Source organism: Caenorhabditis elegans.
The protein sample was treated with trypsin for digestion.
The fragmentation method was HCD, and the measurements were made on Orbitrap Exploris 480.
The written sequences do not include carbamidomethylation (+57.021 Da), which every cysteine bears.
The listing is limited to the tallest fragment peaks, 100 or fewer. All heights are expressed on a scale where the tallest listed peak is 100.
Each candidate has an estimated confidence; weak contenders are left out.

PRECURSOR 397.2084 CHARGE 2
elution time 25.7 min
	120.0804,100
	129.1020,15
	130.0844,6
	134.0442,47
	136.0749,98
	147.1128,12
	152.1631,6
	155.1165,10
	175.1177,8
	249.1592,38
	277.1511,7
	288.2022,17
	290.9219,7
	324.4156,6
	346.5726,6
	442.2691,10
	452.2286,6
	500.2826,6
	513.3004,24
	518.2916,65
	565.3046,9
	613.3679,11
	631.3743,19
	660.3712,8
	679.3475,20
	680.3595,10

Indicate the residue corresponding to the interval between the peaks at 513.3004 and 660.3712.
The gap is 147.0708, which matches phenylalanine (F), residue mass 147.0684.

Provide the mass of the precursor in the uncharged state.
Taking the proton mass 1.00728 off the m/z and then multiplying by 2 gives 792.402 Da.

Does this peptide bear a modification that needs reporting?
None.

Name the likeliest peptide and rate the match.
KLEAAFD
How sure: high

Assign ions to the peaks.
134.0442 (y1), 442.2691 (b4), 513.3004 (b5), 660.3712 (b6), 120.0804 (imm F)

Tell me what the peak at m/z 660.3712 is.
At m/z 660.3712: b6, corresponding to the first 6 residues (KLEAAF), charge 1+.